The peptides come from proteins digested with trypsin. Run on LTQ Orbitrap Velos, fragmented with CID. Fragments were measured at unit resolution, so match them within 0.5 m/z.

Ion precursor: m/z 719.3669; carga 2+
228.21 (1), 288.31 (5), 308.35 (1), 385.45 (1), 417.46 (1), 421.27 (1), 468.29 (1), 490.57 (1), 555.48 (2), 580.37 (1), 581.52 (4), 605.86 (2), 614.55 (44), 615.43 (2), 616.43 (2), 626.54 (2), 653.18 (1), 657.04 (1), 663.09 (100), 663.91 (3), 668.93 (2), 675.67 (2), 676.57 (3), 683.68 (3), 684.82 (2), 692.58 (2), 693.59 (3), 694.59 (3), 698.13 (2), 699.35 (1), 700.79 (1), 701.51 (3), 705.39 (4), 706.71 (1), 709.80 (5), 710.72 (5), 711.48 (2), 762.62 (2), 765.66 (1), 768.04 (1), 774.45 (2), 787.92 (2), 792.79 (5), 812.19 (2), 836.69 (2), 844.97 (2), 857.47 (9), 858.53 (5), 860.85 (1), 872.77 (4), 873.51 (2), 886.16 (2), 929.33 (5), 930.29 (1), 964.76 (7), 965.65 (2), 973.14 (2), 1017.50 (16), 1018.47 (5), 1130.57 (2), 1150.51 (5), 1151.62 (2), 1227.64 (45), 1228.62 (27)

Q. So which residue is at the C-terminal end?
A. The residue is arginine (R).

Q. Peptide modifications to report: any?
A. Yes. Reportable: carbamidomethylation on C5.

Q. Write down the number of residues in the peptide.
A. 11 amino acid residues.

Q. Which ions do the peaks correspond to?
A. 288.31 (y2); 857.47 (y6); 1017.50 (y7); 1130.57 (y8); 1227.64 (y9); 614.55 (y9^2+); 663.09 (y10^2+); 581.52 (b5); 858.53 (b7); 1150.51 (b9); 1018.47 (y7 isotope); 1151.62 (b9 isotope); 1228.62 (y9 isotope)

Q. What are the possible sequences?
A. LPPIC(+57.02)YNYEIR (prob. 0.99)